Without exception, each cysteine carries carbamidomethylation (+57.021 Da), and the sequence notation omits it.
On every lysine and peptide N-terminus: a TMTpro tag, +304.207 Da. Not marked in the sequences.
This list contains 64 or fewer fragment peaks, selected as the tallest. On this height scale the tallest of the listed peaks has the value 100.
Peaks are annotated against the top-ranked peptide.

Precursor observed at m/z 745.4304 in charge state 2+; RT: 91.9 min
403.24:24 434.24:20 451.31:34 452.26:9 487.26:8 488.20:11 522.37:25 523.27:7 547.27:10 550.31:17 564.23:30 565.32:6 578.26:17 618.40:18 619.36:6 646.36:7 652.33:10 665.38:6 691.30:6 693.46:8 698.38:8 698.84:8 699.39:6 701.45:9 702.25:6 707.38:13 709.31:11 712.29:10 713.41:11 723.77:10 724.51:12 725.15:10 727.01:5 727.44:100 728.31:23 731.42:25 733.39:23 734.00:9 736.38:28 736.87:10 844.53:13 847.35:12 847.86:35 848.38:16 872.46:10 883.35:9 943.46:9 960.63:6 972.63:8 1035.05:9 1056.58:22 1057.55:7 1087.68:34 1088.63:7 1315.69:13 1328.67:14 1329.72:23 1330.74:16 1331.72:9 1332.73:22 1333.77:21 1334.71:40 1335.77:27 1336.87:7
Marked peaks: {"403.24": "y(3)", "646.36": "y(5)", "872.46": "y(7)", "943.46": "y(8)", "1056.58": "y(9)", "434.24": "b(1)", "547.27": "b(2)", "618.40": "b(3)", "731.42": "b(4)", "844.53": "b(5)", "972.63": "b(6)", "1087.68": "b(7)", "1315.69": "b(9)", "713.41": "b(4)-H2O", "736.38": "precursor-H2O²⁺", "619.36": "b(3) 13C", "1057.55": "y(9) 13C", "1088.63": "b(7) 13C"}
Proposed peptide: ELALLQDVER
Match probability: 0.99
Runners-up: n/a
Modified residues: only the fixed ones | Error: -0.7 ppm | Matched intensity: 27% | Source protein: Protein aurora borealis (BORA, Q6PGQ7) | Location: 417-426

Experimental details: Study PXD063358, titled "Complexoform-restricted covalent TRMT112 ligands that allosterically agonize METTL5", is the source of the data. Sample from Homo sapiens. Recorded for this sample: strain: Ramos; material: cells; extract: streptavidin enrichment of probe-labelled proteins (protein-directed ABPP); method: TMT multiplex, MS3, Orbitrap; multiplexed conditions: DMSO or competitors FWG-1A, FWG-1B, FWG-2A, FWG-2B (50 µM, 3 h) followed by alkyne probes FWG-3A, FWG-3B, FWG-4A, FWG-4B (10 µM, 1 h); fraction: 05. Digestion: trypsin. MS/MS fragmentation: CID. Expect fragment mass errors of up to 0.5 m/z.